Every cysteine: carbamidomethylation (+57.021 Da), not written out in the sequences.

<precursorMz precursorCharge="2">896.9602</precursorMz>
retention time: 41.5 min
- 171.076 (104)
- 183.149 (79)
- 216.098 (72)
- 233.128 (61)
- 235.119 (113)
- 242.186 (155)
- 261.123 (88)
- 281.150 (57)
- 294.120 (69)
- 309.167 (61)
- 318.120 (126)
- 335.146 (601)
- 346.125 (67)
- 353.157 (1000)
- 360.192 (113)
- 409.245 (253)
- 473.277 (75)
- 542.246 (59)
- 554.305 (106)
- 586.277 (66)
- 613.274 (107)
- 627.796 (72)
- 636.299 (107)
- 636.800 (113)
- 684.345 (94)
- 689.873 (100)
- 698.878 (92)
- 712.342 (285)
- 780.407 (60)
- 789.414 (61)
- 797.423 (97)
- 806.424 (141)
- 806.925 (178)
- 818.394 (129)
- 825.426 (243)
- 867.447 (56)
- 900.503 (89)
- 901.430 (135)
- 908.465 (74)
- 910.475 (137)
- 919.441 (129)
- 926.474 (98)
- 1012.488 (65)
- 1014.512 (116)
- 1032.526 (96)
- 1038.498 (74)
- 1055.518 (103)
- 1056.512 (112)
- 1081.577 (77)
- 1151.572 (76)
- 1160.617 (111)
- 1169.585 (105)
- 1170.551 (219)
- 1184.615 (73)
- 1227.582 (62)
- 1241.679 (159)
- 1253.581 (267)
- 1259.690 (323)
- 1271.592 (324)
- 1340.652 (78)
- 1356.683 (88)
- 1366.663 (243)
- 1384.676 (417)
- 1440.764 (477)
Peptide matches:
* SQHPYVLTEDTLKVY: 0.99
PTMs: none
Chemical formula: C82H125N19O26
Calculated monoisotopic mass: 1791.9043 Da
Intensity explained: 69%
Backbone bonds with an ion: 12 of 14
Protein: Collagen alpha-3(VI) chain (COL6A3, P12111)
Species: Homo sapiens
Precursor neutral mass: 1791.906 Da
Order not fixed by the main ion series: S1-Q2, P4-Y5
Fragment annotation: 216.098: b2, 233.128: internal-PY-28, 235.119: internal-HP, 242.186: internal-LK, 261.123: internal-PY, 281.150: y2, 335.146: b3-18, 346.125: internal-TED, 353.157: b3, 360.192: internal-PYV, 409.245: y3, 473.277: internal-PYVL, 613.274: b5, 636.299: b11^2, 636.800: b11^2 13C, 684.345: a6, 712.342: b6, 780.407: y13-18^2, 789.414: y13^2, 797.423: b14-18^2, 806.424: b14^2, 806.925: b14^2 13C, 825.426: b7, 867.447: y7, 908.465: b8-18, 926.474: b8, 1038.498: b9-17, 1055.518: b9, 1081.577: y9, 1170.551: b10, 1253.581: b11-18, 1271.592: b11, 1356.683: a12, 1366.663: b12-18, 1384.676: b12, 1440.764: y12

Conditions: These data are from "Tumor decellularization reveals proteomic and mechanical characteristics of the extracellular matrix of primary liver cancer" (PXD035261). Source species: Homo sapiens. Digest: trypsin. Mass spectrometer Orbitrap Fusion Lumos, fragmentation HCD.